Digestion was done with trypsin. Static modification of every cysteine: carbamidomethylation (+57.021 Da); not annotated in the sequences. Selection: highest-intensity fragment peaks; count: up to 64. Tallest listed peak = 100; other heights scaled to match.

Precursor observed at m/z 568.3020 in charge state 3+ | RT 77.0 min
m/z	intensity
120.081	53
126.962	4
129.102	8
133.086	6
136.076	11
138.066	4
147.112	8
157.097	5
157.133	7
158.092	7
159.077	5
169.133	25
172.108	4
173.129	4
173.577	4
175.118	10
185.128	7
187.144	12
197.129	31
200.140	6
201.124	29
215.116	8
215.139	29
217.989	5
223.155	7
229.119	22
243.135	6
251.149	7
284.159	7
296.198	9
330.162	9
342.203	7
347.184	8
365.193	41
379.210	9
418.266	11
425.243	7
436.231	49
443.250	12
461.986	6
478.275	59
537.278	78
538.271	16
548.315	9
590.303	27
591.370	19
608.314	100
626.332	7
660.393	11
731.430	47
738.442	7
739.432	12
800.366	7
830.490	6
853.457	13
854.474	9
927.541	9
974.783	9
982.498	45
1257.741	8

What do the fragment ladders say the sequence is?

The precursor's neutral mass is 1701.884 Da, given m/z 568.3020 and charge 3+.

y ladder (C-terminus first), start = water + proton (19.018):
y1 175.118: +156.100 = R
y3 379.210: +204.092 = a gap consistent with F + G
y4 436.231: +57.021 = G
y5 537.278: +101.047 = T
y6 608.314: +71.036 = A
Mass difference, last y ion to MH+: 1094.58 = a gap, left open

From the N-terminus, the b series, with one proton (1.007) as its origin:
b 365.193: +364.186 = a gap, left open
b 478.275: +113.082 = L/I
b 591.370: +113.095 = L/I
b 738.442: +147.072 = F
b 853.457: +115.015 = D
b 982.498: +129.041 = E

Between the cleavages of b 982.498 and y 608.314, by the precursor mass: 113.09 = L/I

Sequence with mass gaps: <gap 364.186>LLFDELATG<gap 204.092>R. Each L may be isoleucine.

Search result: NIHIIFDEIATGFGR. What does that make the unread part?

NIH accounts for the 364.186 gap (calc. 364.186).
FG accounts for the 204.092 gap (calc. 204.090).
Its calculated mass is 1701.884 Da, and the precursor gives 1701.884.

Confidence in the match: 0.99
Assignments:
imm. F	120.081
internal IA-CO	157.133
y1-NH3	158.092
internal TG	159.077
y1	175.118
internal IA	185.128
a2	200.140
y2-NH3	215.116
internal EI-CO	215.139
internal IH-CO	223.155
internal EI	243.135
internal IH	251.149
b3-H2O	347.184
b3	365.193
y3	379.210
y4	436.231
b4	478.275
y5	537.278
y6-H2O	590.303
b5	591.370
y6	608.314
b6	738.442
b7	853.457
b8	982.498